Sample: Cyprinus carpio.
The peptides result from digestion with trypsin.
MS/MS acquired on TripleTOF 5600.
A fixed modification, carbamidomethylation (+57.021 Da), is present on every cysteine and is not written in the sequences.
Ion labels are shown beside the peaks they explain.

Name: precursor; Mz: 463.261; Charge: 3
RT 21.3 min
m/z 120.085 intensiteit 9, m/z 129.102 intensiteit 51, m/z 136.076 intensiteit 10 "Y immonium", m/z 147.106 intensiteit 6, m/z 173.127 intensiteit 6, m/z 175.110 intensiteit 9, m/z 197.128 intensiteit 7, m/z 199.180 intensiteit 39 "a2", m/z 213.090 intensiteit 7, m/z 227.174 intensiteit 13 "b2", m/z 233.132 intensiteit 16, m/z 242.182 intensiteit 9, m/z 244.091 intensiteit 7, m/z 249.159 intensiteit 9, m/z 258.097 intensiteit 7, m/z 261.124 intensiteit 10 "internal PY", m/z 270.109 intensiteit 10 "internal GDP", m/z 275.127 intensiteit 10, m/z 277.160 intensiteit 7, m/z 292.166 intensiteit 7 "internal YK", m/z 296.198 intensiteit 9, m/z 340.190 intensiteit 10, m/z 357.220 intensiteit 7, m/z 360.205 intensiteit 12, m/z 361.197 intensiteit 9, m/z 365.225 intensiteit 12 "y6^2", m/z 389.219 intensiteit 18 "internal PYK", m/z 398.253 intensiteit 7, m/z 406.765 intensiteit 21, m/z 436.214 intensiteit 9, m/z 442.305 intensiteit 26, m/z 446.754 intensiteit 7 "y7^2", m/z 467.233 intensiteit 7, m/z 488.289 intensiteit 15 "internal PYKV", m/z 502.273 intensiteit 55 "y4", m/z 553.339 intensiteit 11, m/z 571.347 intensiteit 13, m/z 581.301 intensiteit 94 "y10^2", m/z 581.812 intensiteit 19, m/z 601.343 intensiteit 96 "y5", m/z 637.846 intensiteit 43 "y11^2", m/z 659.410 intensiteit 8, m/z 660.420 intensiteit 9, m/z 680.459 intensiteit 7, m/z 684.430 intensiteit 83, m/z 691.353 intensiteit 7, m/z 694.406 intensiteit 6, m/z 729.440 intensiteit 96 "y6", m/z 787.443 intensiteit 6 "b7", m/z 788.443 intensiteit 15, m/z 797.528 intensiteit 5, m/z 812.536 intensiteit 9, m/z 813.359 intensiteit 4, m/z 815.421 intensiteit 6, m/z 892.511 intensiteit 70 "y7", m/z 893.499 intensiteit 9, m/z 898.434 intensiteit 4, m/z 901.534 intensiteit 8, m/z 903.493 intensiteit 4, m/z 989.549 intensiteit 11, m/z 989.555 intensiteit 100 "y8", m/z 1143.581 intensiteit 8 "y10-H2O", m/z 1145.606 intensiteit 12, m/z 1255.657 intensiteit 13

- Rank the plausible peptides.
  IIGDPYKVQQAR, secure, 99%

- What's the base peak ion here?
  That's y8 at m/z 989.555, in other words the last 8 residues (PYKVQQAR), charge 1+.

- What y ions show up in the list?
  y4, y5, y6, y7, y8, y10 and y11.

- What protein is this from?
  KH-type splicing regulatory protein (A0A8C2PT18), residues 302 to 313 (other genes whose proteins hold it: 10).